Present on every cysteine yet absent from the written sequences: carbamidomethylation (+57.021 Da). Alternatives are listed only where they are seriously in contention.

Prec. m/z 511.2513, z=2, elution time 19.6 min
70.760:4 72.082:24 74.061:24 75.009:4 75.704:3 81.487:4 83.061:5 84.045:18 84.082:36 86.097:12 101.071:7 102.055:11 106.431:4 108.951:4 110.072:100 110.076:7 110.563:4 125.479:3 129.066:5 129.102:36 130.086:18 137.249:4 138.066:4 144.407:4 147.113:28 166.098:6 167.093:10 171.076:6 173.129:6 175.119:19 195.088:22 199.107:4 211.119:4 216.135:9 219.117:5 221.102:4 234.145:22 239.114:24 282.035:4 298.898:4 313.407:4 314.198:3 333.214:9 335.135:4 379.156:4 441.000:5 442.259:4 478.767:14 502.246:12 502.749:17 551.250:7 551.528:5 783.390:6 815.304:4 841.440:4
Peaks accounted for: 147.113: y1 +K; 234.145: y2 +S; 333.214: y3 +V; 783.390: y7; 239.114: b2 +HT; 129.102: y1-H2O; 130.086: y1-NH3; 216.135: y2-H2O; 221.102: b2-H2O; 211.119: a2; 502.246: parent-H2O^2; 72.082: immonium V; 74.061: immonium T; 84.045: immonium E-H2O; 84.082: immonium K-NH3; 102.055: immonium E; 110.072: immonium H
Possible sequences:
#1 HTFSSEVSK (95%)
Molecular formula: C44H68N12O16; Error: +0.4 ppm; Intensity explained: 62%; Backbone bonds with an ion: 4 of 8; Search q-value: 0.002; Precursor neutral mass: 1020.488 Da; Residues the ladder does not order: H1-T2, F3-E6

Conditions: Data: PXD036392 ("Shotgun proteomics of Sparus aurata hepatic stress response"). The sample was prepared from Sparus aurata. Protease used: trypsin. Spectra were acquired on Q Exactive.